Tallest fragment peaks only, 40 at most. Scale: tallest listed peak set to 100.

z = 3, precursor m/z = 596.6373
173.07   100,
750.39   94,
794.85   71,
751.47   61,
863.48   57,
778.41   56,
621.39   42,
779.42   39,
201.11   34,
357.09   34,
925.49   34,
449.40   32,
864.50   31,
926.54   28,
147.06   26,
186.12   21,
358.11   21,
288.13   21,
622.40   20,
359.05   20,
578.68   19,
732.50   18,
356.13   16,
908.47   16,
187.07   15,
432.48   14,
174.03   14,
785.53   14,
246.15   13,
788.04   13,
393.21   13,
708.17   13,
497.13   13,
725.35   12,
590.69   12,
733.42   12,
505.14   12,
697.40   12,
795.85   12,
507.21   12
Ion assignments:
147.06  y1 +K
246.15  y2 +V
393.21  y3 +F
507.21  y4 +N
621.39  y5 +N
750.39  y6 +E
863.48  y7 +L
432.48  y7 2+
794.85  y13 2+
201.11  b2 +SL
778.41  b7
925.49  b8 +F
785.53  y13-H2O 2+
908.47  b8-NH3
173.07  a2
590.69  precursor-H2O 3+
622.40  y5 isotope
864.50  y7 isotope
Likeliest peptide: SLGKYDNFLENNFVK (99%)
Formula: C82H122N20O25; Mass error: +0.6 ppm; Bonds covered: 9 of 14; Neutral mass: 1786.890 Da; Order not fixed by the main ion series: S1-L2, G3-N7

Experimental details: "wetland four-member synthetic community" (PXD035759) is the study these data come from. The sample: organism: Ruminiclostridium cellulolyticum + Desulfovibrio vulgaris + Methanospirillum hungatei + Methanosaeta concilii; strain: H10 + Hildenborough + JF-1 + GP6; material: cells (quad-culture cell pellet); medium: modified VM medium with 10 g/L cellulose. Enzyme used for proteolysis: trypsin. Data were collected with HCD fragmentation on LTQ Orbitrap Elite. Fragments were measured at unit resolution, so match them within 0.5 m/z.